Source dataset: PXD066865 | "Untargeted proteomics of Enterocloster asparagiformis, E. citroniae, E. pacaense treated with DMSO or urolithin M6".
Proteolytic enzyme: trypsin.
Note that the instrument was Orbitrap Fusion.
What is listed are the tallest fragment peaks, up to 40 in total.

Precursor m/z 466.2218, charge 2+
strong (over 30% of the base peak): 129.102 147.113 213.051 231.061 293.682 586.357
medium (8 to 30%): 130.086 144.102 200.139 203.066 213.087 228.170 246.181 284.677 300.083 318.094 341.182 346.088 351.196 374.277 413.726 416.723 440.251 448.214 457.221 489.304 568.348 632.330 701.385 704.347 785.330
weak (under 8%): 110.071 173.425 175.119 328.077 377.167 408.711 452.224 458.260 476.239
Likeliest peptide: [Formyl]-SDDPDKVK
How sure: moderate, 75%
Could also be: S[Formyl]DDPDKVK (very low, 15%)
From protein: Glucan-binding YG repeat protein (ABID13_002364, A0ABV2FXG7) | Location: 230-237
Matched peaks (first sequence):
  147.113 y1
  246.181 y2
  374.277 y3
  489.304 y4
  586.357 y5
  293.682 y5++
  701.385 y6
  351.196 y6++
  408.711 y7++
  231.061 b2
  346.088 b3
  785.330 b7
  129.102 y1-H2O
  130.086 y1-NH3
  228.170 y2-H2O
  568.348 y5-H2O
  284.677 y5-H2O++
  213.051 b2-H2O
  328.077 b3-H2O
  203.066 a2
  318.094 a3
  457.221 precursor-H2O++
  213.087 int(DP)
  341.182 int(PDK)
  440.251 int(PDKV)